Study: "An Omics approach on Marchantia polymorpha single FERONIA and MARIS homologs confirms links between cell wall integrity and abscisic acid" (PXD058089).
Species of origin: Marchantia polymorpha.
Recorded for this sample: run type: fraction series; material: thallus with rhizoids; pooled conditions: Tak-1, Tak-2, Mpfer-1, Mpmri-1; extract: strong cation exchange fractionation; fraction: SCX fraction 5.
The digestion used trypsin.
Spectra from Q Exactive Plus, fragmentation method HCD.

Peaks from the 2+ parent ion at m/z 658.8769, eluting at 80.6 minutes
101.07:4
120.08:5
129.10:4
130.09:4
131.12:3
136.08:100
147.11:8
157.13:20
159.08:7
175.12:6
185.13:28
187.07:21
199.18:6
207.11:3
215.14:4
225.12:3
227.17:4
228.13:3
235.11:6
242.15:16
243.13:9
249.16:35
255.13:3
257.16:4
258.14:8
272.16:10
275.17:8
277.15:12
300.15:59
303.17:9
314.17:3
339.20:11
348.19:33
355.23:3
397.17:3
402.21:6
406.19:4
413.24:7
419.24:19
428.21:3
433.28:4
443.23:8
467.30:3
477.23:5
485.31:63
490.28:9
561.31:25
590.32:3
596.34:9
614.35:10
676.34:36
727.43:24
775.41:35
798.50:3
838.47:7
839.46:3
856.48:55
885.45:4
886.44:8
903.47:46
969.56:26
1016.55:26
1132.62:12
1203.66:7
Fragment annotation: 147.11 is y1 +K | 275.17 is y2 +Q | 485.31 is y4 +PL | 614.35 is y5 +E | 727.43 is y6 +L | 856.48 is y7 +E | 969.56 is y8 +I | 1132.62 is y9 +Y | 1203.66 is y10 +A | 185.13 is b2 +LA | 348.19 is b3 +Y | 590.32 is b5 +IE | 129.10 is y1-18 | 130.09 is y1-17 | 257.16 is y2-18 | 258.14 is y2-17 | 467.30 is y4-18 | 596.34 is y5-18 | 838.47 is y7-18 | 157.13 is a2 | 207.11 is internal AY-28 | 215.14 is internal IE-28 | 225.12 is internal IE-18 | 235.11 is internal AY | 242.15 is internal LQ | 243.13 is internal IE | 249.16 is internal YI-28 | 277.15 is internal YI | 339.20 is internal PLQ | 406.19 is internal YIE | 477.23 is internal AYIE | 101.07 is imm(Q) | 136.08 is imm(Y)
Peptide: LAYIELEPLQK, 0.99
Modifications: none; Calculated mass: 1315.7388 Da; Precursor error: +0.4 ppm; Cleavages seen: 9 of 10; From protein: Uncharacterized protein (AXG93_903s1110, A0A176VZB9); Neutral mass: 1315.739 Da